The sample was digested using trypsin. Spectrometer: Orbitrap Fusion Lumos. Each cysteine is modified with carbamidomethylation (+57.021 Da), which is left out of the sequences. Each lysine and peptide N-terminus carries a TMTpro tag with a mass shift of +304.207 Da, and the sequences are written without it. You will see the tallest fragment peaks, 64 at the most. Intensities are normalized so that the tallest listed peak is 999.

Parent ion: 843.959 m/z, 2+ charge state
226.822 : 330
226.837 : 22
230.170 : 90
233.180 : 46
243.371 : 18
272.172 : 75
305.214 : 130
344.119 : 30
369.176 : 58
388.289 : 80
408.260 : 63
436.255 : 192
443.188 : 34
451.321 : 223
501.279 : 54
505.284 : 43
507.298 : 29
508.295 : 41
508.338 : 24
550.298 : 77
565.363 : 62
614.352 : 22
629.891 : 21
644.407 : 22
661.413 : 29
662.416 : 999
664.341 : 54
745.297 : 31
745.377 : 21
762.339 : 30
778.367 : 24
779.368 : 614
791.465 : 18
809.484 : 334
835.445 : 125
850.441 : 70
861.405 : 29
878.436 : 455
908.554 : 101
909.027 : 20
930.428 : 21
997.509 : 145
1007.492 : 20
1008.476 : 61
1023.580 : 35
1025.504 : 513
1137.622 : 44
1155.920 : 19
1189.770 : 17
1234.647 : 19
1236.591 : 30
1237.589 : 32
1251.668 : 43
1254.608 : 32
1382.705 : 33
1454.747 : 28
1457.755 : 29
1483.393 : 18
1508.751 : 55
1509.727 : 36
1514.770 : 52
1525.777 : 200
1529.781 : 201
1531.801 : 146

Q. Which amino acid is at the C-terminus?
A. Lysine, i.e. K.

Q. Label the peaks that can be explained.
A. 451.321 y1 +K; 565.363 y2 +N; 662.416 y3 +P; 809.484 y4 +F; 908.554 y5 +V; 1023.580 y6 +D; 1137.622 y7 +N; 1251.668 y8 +N; 436.255 b1 +M; 550.298 b2 +N; 664.341 b3 +N; 779.368 b4 +D; 878.436 b5 +V; 1025.504 b6 +F; 1236.591 b8 +PN; 644.407 y3-H2O; 1234.647 y8-NH3; 762.339 b4-NH3; 861.405 b5-NH3; 1007.492 b6-H2O; 1008.476 b6-NH3; 408.260 a1; 850.441 a5; 997.509 a6; 835.445 parent-NH3²⁺; 344.119 int(NND); 443.188 int(NNDV); 305.214 tag ion; 1237.589 b8 M+1

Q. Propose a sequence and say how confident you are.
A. MNNDVFPNK (prob. 0.99)

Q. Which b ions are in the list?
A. b1, b2, b3, b4, b5, b6 and b8.